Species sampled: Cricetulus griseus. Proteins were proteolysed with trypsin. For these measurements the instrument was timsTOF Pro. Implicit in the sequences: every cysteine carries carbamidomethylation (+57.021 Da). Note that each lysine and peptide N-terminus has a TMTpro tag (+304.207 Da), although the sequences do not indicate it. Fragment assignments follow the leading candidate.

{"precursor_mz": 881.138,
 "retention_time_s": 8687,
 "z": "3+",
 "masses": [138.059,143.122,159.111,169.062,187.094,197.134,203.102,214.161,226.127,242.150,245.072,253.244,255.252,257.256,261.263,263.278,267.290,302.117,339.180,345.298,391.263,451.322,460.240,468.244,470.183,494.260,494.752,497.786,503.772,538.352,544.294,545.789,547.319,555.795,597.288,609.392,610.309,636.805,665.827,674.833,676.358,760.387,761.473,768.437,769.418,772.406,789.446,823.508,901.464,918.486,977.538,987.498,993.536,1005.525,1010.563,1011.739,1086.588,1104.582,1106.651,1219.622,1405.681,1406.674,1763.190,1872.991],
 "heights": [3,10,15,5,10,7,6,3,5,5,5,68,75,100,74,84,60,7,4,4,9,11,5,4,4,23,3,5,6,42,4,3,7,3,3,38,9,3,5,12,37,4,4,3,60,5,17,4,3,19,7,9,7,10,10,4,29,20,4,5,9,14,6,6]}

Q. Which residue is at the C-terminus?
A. K (lysine).

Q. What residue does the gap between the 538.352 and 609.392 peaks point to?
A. For a gap of 71.040, the match is alanine (A), with residue mass 71.037.

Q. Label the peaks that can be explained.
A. y1 451.322 | y2 538.352 | y3 609.392 | y4 769.418 | y6 1010.563 | b2 547.319 | b3 676.358 | b4 789.446 | b5 918.486 | b6 1005.525 | b7 1104.582 | b8 1219.622 | b10 1405.681 | b14 1872.991 | y6-NH3 993.536 | b4-NH3 772.406 | b5-NH3 901.464 | b6-H2O 987.498 | b7-H2O 1086.588 | a1 391.263 | b10 13C 1406.674

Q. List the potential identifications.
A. NQELESVDEGLLQLCASK
Certainty: 99%